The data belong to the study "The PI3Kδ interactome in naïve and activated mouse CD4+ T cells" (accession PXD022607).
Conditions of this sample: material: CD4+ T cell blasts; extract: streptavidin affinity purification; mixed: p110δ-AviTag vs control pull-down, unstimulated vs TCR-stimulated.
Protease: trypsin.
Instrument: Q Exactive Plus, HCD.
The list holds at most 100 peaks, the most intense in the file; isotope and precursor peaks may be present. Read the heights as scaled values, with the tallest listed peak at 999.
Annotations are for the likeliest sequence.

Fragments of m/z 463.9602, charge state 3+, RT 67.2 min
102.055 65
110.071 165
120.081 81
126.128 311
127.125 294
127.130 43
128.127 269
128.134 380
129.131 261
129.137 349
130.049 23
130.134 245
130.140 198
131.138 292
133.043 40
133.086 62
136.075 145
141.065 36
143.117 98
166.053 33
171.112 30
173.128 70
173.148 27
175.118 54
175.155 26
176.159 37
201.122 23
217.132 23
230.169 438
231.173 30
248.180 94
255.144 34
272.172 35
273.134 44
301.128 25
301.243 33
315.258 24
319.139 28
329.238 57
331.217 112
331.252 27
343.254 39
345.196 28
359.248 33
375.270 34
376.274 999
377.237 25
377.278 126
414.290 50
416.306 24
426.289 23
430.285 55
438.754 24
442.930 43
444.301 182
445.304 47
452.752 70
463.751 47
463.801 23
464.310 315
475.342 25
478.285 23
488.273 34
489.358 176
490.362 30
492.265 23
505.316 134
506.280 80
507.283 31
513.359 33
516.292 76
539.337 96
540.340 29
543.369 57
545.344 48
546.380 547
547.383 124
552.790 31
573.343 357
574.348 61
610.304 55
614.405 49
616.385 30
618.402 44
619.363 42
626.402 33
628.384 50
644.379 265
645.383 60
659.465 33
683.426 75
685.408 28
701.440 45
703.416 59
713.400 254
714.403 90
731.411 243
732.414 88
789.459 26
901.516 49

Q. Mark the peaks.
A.
ion	m/z
y(1) +K[TMT6plex]	376.274
y(2) +L	489.358
y(3) +G	546.380
y(4) +L	659.465
b(1) +[TMT6plex]-T	331.217
b(2) +L	444.301
b(3) +E	573.343
b(4) +A	644.379
b(5) +S	731.411
b(7) +LG	901.516
y(1)-17	359.248
b(2)-18	426.289
b(5)-18	713.400
a(2)	416.306
a(3)	545.344
a(4)	616.385
a(5)	703.416
int(LG-28)	143.117
int(LG)	171.112
int(SL-28)	173.128
int(SL)	201.122
E immonium	102.055
whole tag	230.169
tag reporter	126.128
tag reporter	127.125
tag reporter	127.130
tag reporter	128.127
tag reporter	128.134
tag reporter	129.131
tag reporter	129.137
tag reporter	130.134
tag reporter	130.140
tag reporter	131.138
whole tag+i	231.173
y(1)+i	377.278
b(2)+i	445.304
y(2)+i	490.362
y(3)+i	547.383
b(3)+i	574.348
b(4)+i	645.383
b(5)-18+i	714.403
b(5)+i	732.414

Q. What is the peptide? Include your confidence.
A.
  [TMT6plex]-TLEASLGLK[TMT6plex] (99%)

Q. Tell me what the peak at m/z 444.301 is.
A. The ion at m/z 444.301 is b(2), corresponding to the first 2 residues (TL), charge 1+.

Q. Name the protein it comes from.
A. Torsin-1A-interacting protein 1 (Tor1aip1, Q921T2), residues 530 to 538.